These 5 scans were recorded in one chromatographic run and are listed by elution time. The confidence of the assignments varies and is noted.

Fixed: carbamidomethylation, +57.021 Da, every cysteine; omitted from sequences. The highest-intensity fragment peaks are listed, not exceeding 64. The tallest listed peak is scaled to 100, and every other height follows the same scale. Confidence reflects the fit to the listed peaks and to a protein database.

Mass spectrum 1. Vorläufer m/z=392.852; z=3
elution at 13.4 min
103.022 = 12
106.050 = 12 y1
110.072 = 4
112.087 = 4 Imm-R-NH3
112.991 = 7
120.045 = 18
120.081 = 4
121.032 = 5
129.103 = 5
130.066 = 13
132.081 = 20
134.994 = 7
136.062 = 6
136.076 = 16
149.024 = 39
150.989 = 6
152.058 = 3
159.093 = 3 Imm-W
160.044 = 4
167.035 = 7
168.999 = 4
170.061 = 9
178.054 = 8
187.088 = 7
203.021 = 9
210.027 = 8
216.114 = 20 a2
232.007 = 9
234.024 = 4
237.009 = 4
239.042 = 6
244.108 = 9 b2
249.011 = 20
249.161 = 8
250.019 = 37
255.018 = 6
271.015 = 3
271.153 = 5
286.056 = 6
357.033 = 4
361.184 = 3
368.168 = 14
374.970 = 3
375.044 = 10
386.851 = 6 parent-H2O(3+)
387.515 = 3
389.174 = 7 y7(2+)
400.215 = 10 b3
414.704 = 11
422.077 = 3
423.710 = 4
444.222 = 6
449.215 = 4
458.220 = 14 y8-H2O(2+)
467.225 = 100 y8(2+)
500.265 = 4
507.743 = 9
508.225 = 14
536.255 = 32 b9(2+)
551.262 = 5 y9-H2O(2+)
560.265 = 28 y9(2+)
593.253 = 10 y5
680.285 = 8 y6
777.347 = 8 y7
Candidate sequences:
1. GWRPSSREDS, near certain, 99%
Calculated mass: 1175.5319 Da
Taxon: Homo sapiens

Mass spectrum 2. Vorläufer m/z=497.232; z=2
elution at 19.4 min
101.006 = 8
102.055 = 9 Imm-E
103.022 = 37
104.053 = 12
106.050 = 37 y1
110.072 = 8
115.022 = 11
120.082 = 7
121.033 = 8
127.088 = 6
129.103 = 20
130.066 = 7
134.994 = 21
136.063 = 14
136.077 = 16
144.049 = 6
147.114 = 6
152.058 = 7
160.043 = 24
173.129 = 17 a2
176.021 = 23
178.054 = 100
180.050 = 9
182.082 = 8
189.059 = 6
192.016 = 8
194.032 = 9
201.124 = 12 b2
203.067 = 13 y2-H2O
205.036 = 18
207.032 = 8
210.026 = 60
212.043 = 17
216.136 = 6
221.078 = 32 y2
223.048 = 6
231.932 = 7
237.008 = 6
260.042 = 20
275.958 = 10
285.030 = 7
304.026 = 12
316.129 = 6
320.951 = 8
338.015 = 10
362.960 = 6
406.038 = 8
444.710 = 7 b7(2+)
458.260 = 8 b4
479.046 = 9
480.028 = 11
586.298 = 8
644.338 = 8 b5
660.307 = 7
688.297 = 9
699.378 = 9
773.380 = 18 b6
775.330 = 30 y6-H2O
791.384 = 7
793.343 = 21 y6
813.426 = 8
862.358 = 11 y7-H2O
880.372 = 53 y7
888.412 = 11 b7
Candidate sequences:
1. LSKEWEDS, near certain, 99%
Calculated mass: 992.4451 Da
Taxon: Homo sapiens

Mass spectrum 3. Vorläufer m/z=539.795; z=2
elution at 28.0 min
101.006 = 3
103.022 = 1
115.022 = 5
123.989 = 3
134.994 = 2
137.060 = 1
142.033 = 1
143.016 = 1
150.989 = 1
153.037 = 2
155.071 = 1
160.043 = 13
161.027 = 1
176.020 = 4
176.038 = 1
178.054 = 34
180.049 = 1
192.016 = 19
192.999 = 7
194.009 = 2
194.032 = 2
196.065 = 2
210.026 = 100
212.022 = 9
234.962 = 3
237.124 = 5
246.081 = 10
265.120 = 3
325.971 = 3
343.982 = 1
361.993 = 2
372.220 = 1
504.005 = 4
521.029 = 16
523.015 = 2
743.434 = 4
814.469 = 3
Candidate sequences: none found

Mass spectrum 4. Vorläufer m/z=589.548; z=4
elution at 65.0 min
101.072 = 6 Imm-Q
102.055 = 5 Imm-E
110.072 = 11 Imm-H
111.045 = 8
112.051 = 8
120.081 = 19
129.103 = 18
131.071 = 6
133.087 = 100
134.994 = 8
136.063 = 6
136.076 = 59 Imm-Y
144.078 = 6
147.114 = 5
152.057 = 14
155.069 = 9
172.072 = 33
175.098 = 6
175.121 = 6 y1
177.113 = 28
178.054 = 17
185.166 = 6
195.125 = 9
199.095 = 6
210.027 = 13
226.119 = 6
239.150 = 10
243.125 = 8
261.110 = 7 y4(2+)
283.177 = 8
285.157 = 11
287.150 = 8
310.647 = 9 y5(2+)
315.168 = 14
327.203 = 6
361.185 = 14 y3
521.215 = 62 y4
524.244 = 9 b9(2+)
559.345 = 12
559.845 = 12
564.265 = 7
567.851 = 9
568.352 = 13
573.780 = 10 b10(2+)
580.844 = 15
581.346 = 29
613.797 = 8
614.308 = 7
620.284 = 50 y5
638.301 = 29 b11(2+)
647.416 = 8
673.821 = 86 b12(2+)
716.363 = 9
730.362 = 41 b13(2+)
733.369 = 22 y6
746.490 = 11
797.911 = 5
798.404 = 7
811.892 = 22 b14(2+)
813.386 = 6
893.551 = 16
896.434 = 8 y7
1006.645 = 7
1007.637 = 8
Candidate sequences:
1. NQHLCGSHLVEALYLVCGER, near certain, 99%
Calculated mass: 2354.1260 Da

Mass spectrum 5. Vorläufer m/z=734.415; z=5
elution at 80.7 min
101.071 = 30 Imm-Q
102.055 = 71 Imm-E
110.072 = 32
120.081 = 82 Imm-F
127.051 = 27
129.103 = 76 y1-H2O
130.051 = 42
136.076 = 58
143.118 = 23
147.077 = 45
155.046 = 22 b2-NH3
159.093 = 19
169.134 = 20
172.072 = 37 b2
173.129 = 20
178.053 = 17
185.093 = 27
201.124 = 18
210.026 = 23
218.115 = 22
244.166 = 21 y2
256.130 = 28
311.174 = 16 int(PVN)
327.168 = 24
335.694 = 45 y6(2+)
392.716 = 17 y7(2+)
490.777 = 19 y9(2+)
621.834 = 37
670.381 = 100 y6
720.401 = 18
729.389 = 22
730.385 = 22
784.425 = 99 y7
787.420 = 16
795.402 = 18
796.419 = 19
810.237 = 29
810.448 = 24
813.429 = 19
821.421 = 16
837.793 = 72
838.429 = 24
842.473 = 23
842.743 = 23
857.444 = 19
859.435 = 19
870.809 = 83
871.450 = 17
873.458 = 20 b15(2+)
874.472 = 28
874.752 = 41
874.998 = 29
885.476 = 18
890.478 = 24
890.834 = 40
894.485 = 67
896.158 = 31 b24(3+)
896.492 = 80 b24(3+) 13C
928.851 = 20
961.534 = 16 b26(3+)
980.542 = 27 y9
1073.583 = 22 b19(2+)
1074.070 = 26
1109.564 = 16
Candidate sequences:
1. GNEEAQIFRPLKFNTTSVIKIAVEPVNPSELPK via the M+2 peak, very likely, 85%
2. none of these, long shot, 15%
Calculated mass: 3664.9828 Da
Taxon: Homo sapiens

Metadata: Organism: Homo sapiens. The sample: genotype: PCSK1 knockout. The digest was prepared with trypsin. Acquired on Orbitrap Exploris 480.